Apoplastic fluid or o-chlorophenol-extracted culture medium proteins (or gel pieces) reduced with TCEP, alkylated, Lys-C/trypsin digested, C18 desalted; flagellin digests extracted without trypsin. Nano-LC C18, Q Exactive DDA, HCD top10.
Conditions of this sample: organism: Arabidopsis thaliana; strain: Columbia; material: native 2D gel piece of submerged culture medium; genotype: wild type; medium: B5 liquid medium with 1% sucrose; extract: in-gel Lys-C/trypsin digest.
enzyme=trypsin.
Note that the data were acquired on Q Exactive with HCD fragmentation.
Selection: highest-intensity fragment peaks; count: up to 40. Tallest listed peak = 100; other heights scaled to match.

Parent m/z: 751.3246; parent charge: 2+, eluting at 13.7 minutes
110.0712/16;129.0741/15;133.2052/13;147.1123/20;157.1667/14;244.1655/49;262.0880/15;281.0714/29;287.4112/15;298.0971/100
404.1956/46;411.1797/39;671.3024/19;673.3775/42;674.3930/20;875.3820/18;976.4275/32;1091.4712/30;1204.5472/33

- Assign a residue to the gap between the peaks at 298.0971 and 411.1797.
  The residue mass of leucine or isoleucine (L/I) is 113.0841, which matches the gap of 113.0826.

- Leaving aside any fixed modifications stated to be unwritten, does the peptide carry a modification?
  Yes, it bears carbamidomethylation on C1 and carbamidomethylation on C11.

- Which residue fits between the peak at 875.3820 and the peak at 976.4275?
  The interval measures 101.0455 and matches threonine (T), residue mass 101.0477.

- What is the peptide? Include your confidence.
  C[Carbamidomethyl]HIDTGDDAIC[Carbamidomethyl]PK 0.99

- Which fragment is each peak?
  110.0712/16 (H immonium);129.0741/15 (?);133.2052/13 (?);147.1123/20 (y1);157.1667/14 (?);244.1655/49 (y2);262.0880/15 (?);281.0714/29 (?);287.4112/15 (?);298.0971/100 (b2)
404.1956/46 (y3);411.1797/39 (b3);671.3024/19 (y12++);673.3775/42 (?);674.3930/20 (?);875.3820/18 (y8);976.4275/32 (y9);1091.4712/30 (y10);1204.5472/33 (y11)

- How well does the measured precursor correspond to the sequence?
  The theoretical m/z is 751.3241, which gives an error of +0.6 ppm.